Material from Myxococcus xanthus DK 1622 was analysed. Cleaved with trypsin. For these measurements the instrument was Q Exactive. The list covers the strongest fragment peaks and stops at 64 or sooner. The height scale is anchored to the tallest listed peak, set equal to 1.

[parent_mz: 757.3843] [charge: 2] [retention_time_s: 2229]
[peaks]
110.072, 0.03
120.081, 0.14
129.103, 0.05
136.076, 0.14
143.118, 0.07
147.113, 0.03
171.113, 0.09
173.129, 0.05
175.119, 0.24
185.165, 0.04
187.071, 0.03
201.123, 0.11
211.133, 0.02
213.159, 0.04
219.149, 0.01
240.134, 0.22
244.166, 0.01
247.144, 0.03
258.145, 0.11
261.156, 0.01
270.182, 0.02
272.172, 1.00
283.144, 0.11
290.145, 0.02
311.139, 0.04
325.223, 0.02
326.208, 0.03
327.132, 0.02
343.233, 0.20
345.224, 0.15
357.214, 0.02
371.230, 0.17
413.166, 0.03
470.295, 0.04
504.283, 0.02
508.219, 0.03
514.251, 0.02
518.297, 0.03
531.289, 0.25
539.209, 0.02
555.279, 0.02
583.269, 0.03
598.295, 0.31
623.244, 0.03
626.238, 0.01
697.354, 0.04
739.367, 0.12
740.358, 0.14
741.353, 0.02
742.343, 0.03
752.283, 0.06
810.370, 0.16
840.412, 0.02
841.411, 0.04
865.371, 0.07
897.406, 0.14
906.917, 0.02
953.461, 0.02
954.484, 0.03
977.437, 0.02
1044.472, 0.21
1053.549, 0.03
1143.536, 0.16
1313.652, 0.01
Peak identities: y1 +R 175.119, y2 +P 272.172, y5 +PND 598.295, y7 +PD 810.370, y8 +S 897.406, y9 +F 1044.472, y10 +V 1143.536, y12 +GI 1313.652, b2 +VT 201.123, b3 +G 258.145, b4 +I 371.230, b5 +V 470.295, b3-H2O 240.134, a2 173.129, a4 343.233, GI-CO internal 143.118, GI internal 171.113, IV-CO internal 185.165, IV internal 213.159, VF-CO internal 219.149, VF internal 247.144, GIV internal 270.182, DPN internal 327.132, PDPND internal 539.209, imm(F) 120.081
Plausible peptides:
  VTGIVFSPDPNDPR (confident, 99%)
Mods: none; Molecular formula: C67H104N18O22; Theoretical neutral mass: 1512.7573 Da; Explained intensity: 67%; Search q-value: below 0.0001; Stretches of unproven order: V1-T2, P8-D9, P10-D12